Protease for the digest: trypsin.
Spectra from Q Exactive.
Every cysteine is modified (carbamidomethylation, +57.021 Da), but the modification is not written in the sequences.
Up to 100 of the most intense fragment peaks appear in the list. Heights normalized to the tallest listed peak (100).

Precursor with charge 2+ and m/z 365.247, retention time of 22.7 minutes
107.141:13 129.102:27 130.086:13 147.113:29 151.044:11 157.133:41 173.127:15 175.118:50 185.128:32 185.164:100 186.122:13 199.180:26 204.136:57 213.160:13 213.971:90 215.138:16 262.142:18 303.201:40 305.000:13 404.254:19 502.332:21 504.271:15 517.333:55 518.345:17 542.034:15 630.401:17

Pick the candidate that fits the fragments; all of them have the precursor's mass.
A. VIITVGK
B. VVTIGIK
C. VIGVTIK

Choice A, VIITVGK. The b and y ions that match come to 6 for A, 1 for B and 3 for C.

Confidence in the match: high, 99%
Fragment assignments: 129.102 [y1-H2O], 130.086 [y1-NH3], 147.113 [y1], 185.164 [a2], 186.122 [y2-H2O], 204.136 [y2], 213.160 [b2], 215.138 [int IT], 303.201 [y3], 404.254 [y4], 517.333 [y5]